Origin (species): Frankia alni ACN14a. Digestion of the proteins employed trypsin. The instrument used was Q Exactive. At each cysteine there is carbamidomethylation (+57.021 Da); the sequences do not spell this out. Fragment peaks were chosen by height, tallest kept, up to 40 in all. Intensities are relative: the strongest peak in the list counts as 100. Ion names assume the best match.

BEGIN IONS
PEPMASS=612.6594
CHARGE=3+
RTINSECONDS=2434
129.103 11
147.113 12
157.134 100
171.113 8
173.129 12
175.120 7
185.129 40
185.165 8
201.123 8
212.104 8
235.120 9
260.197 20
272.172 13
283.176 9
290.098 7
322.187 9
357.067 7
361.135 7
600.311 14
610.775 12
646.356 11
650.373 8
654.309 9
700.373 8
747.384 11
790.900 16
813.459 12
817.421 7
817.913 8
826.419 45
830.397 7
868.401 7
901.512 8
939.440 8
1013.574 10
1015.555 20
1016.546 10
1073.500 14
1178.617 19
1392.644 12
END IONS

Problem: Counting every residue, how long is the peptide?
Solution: 16 residues long.

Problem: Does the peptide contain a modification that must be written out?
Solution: The answer is no.

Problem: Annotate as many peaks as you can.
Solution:
y1	147.113
y2	260.197
y7	901.512
y8	1015.555
y9	1178.617
y10^2+	646.356
y12^2+	747.384
y13^2+	790.900
y14^2+	826.419
b2	185.129
y1-18	129.103
y14-18^2+	817.421
y14-17^2+	817.913
a2	157.134
int SSD	290.098
int ASSD	361.135

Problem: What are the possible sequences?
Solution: AIASSDLYNEQLRDLK
Reliability: 0.90

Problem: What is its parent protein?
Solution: Transaldolase (tal, Q0RH18), residues 52 to 67.

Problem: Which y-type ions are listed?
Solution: y1, y2, y7, y8, y9, y10, y12, y13 and y14.